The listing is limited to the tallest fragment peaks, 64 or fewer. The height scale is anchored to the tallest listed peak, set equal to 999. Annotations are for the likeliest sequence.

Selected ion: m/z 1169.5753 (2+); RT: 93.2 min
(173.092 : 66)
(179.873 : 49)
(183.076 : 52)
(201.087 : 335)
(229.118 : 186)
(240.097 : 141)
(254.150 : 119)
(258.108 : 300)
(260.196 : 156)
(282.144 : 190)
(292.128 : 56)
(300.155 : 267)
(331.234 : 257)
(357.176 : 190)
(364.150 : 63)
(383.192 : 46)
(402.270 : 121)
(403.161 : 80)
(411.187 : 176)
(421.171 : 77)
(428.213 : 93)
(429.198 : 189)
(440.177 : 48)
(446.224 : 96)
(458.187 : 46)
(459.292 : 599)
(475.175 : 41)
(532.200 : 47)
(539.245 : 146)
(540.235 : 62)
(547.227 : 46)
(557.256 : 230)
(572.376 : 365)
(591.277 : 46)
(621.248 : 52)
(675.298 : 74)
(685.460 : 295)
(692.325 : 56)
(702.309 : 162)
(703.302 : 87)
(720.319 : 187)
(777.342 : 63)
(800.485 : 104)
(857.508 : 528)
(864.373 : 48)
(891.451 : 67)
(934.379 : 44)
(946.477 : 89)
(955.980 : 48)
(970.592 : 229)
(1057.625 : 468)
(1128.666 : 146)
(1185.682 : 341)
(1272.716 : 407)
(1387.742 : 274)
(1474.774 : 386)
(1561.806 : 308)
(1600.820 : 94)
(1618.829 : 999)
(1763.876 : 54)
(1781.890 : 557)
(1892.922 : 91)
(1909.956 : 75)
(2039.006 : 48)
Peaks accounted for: y2 +LK at 260.20; y3 +A at 331.23; y4 +A at 402.27; y5 +G at 459.29; y6 +L at 572.38; y7 +I at 685.46; y8 +D at 800.49; y9 +G at 857.51; y10 +L at 970.59; y11 +S at 1057.63; y12 +A at 1128.67; y13 +G at 1185.68; y14 +S at 1272.72; y15 +D at 1387.74; y16 +S at 1474.77; y17 +S at 1561.81; y18 +G at 1618.83; y19 +Y at 1781.89; y19^2+ at 891.45; y20 +Q at 1909.96; y21 +E at 2039.01; b2 +EA at 201.09; b3 +V at 300.16; b4 +E at 429.20; b5 +Q at 557.26; b6 +Y at 720.32; b7 +G at 777.34; b8 +S at 864.37; y18-H2O at 1600.82; y19-H2O at 1763.88; y20-NH3 at 1892.92; y20-H2O^2+ at 946.48; b2-H2O at 183.08; b3-H2O at 282.14; b4-H2O at 411.19; b5-H2O at 539.25; b5-NH3 at 540.24; b6-H2O at 702.31; b9-NH3 at 934.38; a2 at 173.09; a6 at 692.33; VE internal at 229.12; EQ-H2O internal at 240.10; EQ internal at 258.11; QY internal at 292.13; VEQ internal at 357.18; EQY-H2O internal at 403.16; EQY internal at 421.17; AVEQ internal at 428.21
First choice: EAVEQYGSSDSGASLGDILGAALK
Reliability: 99%
Other candidates: none in contention
Modifications: none
Formula: C99H160N26O39
Intensity explained: 92%
Backbone bonds with an ion: 21 of 23
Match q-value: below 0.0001
Protein match: 30S ribosomal protein S1 (Pden_3786, A1B8K8)
Protein's organism: Paracoccus denitrificans
Precursor neutral mass: 2337.136 Da
Residues the ladder does not order: E1-A2, L23-K24

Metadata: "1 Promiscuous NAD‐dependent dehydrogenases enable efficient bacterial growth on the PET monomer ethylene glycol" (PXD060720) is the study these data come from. The specimen is from Paracoccus denitrificans SD1. Cleaved with trypsin. These are HCD spectra acquired on Orbitrap Exploris 480.